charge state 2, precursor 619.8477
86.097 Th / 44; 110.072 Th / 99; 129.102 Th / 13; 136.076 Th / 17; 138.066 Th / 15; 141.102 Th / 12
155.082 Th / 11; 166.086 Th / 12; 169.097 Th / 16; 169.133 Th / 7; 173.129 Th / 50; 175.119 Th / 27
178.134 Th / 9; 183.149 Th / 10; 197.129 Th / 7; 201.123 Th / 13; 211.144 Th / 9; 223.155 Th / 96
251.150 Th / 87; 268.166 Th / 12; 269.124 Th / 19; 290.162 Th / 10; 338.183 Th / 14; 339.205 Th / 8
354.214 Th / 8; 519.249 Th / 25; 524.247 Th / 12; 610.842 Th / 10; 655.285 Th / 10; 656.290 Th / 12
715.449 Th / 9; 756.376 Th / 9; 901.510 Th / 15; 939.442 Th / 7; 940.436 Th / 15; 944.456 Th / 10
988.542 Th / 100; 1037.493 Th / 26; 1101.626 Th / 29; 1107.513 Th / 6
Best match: HLSGESLNLLR (confident, 99%)
PTMs: none; Monoisotopic mass: 1237.6779 Da; Error: +2.4 ppm; Explained intensity: 66%; Bond coverage: 5 of 10; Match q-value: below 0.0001; From protein: Glutamate--tRNA ligase (gltX, Q1D8Y1); Species: Myxococcus xanthus; Observed mass: 1237.681 Da; Order not fixed by the main ion series: G4-E5, S6-L10
Assignments: 175.119: y1, 715.449: y6, 901.510: y8, 988.542: y9, 1101.626: y10, 251.150: b2, 338.183: b3, 524.247: b5, 223.155: a2, 610.842: precursor-H2O 2+, 173.129: int. LS-CO, 201.123: int. LS, 86.097: immonium L/I, 110.072: immonium H
Likely interfering peptide: APVAISPLYSTSATAHGGR, 3+, precursor 619.33. Ions: 169.097: b2, 268.166: b3, 339.205: b4, 756.376: y8, 944.456: y10, 1107.513: y11

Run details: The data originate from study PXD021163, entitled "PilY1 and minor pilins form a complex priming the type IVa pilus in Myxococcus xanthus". The sample comes from Myxococcus xanthus DK 1622. The sample: strain: DK1622 derivative. The enzyme used for digestion was trypsin. Tandem mass spectra were obtained on Q Exactive.